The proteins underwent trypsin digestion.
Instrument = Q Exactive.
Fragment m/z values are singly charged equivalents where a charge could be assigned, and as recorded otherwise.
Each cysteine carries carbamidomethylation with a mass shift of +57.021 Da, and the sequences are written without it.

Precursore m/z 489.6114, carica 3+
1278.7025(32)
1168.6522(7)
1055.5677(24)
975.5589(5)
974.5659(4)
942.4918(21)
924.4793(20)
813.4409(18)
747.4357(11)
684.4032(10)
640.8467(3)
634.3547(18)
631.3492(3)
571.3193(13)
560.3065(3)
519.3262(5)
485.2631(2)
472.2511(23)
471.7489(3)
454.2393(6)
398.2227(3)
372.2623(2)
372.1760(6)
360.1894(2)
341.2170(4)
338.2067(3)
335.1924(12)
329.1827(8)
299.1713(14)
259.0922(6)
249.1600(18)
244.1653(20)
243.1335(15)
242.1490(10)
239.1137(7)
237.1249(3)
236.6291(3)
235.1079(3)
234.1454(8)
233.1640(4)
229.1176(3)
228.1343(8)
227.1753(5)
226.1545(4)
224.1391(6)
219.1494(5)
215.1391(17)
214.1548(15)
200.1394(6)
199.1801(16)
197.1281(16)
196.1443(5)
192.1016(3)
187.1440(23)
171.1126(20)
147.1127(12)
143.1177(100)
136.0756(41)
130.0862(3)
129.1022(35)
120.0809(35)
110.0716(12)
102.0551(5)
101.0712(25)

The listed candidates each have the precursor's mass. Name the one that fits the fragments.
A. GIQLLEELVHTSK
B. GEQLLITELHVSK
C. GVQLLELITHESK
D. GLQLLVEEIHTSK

GIQLLEELVHTSK, candidate A.

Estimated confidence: 0.99
Identified fragments: Imm-Q = 101.0712; Imm-E = 102.0551; Imm-H = 110.0716; y1-H2O = 129.1022; y1-NH3 = 130.0862; a2 = 143.1177; y1 = 147.1127; b2 = 171.1126; internal LL-CO = 199.1801; internal IQ-CO = 214.1548; internal LE-CO = 215.1391; internal LL = 227.1753; y2 = 234.1454; y4++ = 236.6291; internal HT = 239.1137; internal IQ = 242.1490; internal LE = 243.1335; internal EE = 259.0922; b3 = 299.1713; y3 = 335.1924; internal LEE = 372.1760; y7-H2O++ = 398.2227; y4-H2O = 454.2393; y8++ = 471.7489; y4 = 472.2511; internal LLEE = 485.2631; y5 = 571.3193; y6 = 684.4032; y7 = 813.4409; y8-H2O = 924.4793; y8 = 942.4918; y9 = 1055.5677; y10 = 1168.6522; y11-H2O = 1278.7025